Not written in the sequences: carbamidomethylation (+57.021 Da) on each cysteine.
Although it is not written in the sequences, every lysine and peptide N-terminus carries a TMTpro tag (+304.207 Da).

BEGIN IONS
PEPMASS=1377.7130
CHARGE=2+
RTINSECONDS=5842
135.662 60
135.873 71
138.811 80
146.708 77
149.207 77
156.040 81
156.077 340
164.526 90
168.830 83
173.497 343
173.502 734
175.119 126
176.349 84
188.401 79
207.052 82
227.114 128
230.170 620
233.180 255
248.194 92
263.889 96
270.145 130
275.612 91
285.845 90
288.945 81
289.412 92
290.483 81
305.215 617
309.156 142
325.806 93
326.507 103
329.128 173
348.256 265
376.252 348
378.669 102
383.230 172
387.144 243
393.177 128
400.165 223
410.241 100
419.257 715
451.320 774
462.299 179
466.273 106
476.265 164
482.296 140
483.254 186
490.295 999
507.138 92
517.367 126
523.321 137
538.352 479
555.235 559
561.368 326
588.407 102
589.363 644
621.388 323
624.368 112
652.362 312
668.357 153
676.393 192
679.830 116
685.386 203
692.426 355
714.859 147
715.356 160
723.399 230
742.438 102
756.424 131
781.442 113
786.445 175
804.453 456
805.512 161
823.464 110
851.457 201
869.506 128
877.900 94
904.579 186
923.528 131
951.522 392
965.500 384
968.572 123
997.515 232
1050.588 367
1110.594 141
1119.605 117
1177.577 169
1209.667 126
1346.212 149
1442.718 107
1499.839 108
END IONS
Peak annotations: {"305.215": "tag ion", "419.257": "b1", "451.320": "y1", "462.299": "a2", "490.295": "b2", "538.352": "y2", "561.368": "a3", "589.363": "b3", "621.388": "y3-CH4SO", "668.357": "y3-NH3", "676.393": "b4", "685.386": "y3", "692.426": "y4-CH4SO", "756.424": "y4", "786.445": "b5-H2O", "804.453": "b5", "805.512": "y5-CH4SO", "869.506": "y5", "904.579": "y6-CH4SO", "923.528": "a6", "951.522": "b6", "968.572": "y6", "1050.588": "b7", "1119.605": "b8-H2O", "1442.718": "b11"}
Interpretation: NAVSQFVSSMSASADVLAM[Oxidation]SK (prob. 0.99)
Modified residues: oxidation on M19; Formula: C105[13C]14H198N26[15N]4O39S2; Intensity explained: 44%; Neutral mass: 2753.411 Da; Order taken from the database: S8-S11, A12-D15

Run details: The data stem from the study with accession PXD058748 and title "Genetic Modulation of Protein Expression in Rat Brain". Source organism: Rattus norvegicus. Sample conditions: material: whole brain. Proteins were cut into peptides with trypsin. These are HCD spectra acquired on Orbitrap Fusion.